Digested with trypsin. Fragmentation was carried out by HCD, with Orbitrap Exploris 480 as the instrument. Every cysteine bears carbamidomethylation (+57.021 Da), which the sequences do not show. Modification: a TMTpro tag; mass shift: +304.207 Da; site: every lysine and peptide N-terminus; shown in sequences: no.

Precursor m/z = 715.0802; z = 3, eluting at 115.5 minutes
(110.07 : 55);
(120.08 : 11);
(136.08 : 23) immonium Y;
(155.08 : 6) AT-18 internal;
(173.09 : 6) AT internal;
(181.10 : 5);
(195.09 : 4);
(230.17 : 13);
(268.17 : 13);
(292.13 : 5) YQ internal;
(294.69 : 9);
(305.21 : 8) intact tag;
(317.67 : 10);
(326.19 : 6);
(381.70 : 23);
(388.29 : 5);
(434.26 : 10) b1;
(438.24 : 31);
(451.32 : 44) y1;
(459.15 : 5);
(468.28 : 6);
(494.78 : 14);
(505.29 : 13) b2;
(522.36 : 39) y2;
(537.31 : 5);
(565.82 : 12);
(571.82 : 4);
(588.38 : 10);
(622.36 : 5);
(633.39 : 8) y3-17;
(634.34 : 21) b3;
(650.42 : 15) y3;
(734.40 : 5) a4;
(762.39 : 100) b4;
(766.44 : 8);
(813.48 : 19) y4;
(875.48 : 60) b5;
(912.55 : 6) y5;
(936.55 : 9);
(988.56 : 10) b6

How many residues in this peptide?
It contains 14 residues.

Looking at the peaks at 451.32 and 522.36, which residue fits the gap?
A residue mass of 71.04, that of alanine (A), matches the observed gap of 71.04.

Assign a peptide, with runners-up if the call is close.
  EAEQILATAVYQAK, 99%